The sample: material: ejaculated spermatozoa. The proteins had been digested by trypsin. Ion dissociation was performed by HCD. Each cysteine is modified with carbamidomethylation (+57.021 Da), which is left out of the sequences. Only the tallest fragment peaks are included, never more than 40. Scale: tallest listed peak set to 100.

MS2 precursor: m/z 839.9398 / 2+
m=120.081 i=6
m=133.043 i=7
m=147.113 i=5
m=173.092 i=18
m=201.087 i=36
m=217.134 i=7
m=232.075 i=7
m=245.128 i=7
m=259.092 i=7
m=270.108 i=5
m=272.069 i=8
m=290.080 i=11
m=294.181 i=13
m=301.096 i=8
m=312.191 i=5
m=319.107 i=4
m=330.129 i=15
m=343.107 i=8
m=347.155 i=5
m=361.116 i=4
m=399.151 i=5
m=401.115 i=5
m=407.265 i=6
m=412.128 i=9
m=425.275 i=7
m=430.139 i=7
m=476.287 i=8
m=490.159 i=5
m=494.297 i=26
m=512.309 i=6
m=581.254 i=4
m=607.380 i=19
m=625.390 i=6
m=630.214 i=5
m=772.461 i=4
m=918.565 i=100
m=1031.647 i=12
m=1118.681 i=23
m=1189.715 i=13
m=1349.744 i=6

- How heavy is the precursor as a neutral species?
  1677.865 Da, obtained as 2 × (m/z − 1.00728).

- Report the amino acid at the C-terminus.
  Lysine (K).

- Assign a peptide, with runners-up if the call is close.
  #1 AEECASIPTLLSLFK (99%)

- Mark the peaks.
  y8	918.565
b2	201.087
y4	494.297
y10	1118.681
y5	607.380
a2	173.092
b3	330.129
y2	294.181
y11	1189.715
y9	1031.647
internal EC	290.080
internal CAS-H2O	301.096
y4-H2O	476.287
internal ECA-H2O	343.107
internal EC-H2O	272.069
internal IPTL	425.275
internal EE	259.092
internal CA	232.075
immonium C(cam)	133.043
immonium F	120.081
y3	407.265
y12	1349.744
internal PTLLS	512.309
internal PTLLSL	625.390
y1	147.113
internal IPT	312.191
b4	490.159
b6-H2O	630.214
internal CAS	319.107
internal ECA	361.116

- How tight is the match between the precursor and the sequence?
  The theoretical m/z is 839.9397, which gives an error of +0.2 ppm.